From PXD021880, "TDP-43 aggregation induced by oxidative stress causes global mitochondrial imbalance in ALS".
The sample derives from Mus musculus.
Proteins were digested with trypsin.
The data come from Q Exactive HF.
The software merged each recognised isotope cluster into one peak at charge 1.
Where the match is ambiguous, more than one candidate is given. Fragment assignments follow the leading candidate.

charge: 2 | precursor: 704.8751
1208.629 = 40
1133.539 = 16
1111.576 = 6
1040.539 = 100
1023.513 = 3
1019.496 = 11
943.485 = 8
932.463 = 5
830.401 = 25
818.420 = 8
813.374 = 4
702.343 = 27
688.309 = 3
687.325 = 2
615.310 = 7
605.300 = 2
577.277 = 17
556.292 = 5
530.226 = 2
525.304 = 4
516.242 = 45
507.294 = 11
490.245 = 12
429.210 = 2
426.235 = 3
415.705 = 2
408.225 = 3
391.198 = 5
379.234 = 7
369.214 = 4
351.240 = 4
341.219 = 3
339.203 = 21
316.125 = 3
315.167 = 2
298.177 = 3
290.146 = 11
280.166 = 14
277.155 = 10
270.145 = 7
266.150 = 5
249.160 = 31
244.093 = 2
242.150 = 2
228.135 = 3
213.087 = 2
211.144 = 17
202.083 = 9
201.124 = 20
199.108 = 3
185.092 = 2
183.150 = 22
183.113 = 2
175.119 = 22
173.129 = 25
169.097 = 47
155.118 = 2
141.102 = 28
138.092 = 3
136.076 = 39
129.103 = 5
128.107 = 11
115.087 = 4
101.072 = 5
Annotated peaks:
175.119: y1+
290.146: y2+
516.242: y4+
615.310: y5+
702.343: y6+
830.401: y7+
415.705: y7++
943.485: y8+
1040.539: y9+
1111.576: y10+
556.292: y10++
1208.629: y11+
201.124: b2+
298.177: b3+
369.214: b4+
813.374: y7-NH3+
1023.513: y9-NH3+
183.113: b2-H2O+
280.166: b3-H2O+
173.129: a2+
341.219: a4+
141.102: internal PA-CO
169.097: internal PA
183.150: internal PL-CO
199.108: internal TP
211.144: internal PL
242.150: internal LQ
266.150: internal PAP
270.145: internal TPA
315.167: internal QSV
339.203: internal PLQ
379.234: internal PAPL
426.235: internal PLQS
507.294: internal PAPLQ
525.304: internal PLQSV
101.072: immonium Q
Candidate: VTPAPLQSVPEDR
Confidence: 99%
Other possibilities: none close
Modifications: none | Formula: C61H101N17O21 | Mass error: -0.1 ppm | Backbone bonds with an ion: 10 of 12 | Protein match: Ubiquitin carboxyl-terminal hydrolase 42 (Usp42, B2RQC2) | Protein positions: 698-710 | Organism: Mus musculus | Order not fixed by the main ion series: V1-T2, P10-E11